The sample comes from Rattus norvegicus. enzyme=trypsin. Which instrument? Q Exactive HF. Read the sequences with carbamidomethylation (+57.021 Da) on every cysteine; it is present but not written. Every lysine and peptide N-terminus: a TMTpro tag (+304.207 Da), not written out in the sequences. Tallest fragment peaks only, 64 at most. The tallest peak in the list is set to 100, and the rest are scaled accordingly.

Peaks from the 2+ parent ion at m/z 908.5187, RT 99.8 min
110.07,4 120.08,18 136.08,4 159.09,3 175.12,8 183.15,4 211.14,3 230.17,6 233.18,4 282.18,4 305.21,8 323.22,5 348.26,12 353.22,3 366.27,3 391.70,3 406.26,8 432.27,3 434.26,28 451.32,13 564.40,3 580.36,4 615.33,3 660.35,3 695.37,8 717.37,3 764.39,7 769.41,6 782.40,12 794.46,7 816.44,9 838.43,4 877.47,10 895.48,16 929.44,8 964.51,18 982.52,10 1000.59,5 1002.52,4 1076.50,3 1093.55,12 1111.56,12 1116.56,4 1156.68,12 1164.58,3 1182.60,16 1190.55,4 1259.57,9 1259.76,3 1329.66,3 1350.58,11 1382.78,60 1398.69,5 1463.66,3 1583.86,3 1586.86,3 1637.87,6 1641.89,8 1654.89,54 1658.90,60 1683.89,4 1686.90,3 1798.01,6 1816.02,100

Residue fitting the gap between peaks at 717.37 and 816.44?
It works out to 99.07, which fits valine (V) (residue mass 99.07).

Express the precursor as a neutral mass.
That works out to 1815.023 Da: (m/z − 1.00728) × 2.

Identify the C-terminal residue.
Arginine [R].

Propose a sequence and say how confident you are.
EPEGVWNLLSIVR (high)

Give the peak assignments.
175.12 y1; 1000.59 y8; 1156.68 y10; 1382.78 y12; 434.26 b1; 660.35 b3; 717.37 b4; 816.44 b5; 1002.52 b6; 1116.56 b7; 406.26 a1; 1816.02 parent; 159.09 immonium W; 305.21 whole tag

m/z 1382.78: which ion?
m/z 1382.78 is assigned as y12, that is, the last 12 residues (PEGVWNLLSIVR), charge 1+.